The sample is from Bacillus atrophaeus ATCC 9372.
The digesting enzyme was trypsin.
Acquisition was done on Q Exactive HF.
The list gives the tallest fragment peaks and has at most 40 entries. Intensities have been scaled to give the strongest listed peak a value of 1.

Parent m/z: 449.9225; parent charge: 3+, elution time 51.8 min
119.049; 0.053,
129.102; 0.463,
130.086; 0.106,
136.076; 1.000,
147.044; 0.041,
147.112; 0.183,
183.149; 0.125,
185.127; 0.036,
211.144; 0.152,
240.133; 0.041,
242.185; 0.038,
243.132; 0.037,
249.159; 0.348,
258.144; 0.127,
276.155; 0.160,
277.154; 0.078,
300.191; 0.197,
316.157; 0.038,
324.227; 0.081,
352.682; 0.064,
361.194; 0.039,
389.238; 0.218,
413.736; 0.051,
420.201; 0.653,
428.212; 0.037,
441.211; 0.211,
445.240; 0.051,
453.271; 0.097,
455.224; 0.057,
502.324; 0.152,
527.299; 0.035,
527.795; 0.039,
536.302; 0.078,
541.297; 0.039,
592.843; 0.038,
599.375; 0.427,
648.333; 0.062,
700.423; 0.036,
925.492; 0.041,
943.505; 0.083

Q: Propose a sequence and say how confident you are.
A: YLKDQTPLLEK (99%)

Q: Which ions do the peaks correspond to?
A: 129.10 is y1-H2O, 130.09 is y1-NH3, 136.08 is imm(Y), 147.11 is y1, 183.15 is internal-PL-CO, 211.14 is internal-PL, 242.19 is internal-LK, 243.13 is internal-LE, 249.16 is a2, 258.14 is y2-H2O, 276.16 is y2, 277.15 is b2, 300.19 is y5^2, 316.16 is b5-NH3^2, 324.23 is internal-PLL, 389.24 is y3, 453.27 is internal-PLLE, 502.32 is y4, 527.30 is y9-H2O^2, 527.80 is b9-H2O^2, 536.30 is y9^2, 592.84 is y10^2, 599.38 is y5, 648.33 is b5, 700.42 is y6, 925.49 is y8-H2O, 943.51 is y8

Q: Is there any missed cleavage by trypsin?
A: Missed sites: 1, after K3.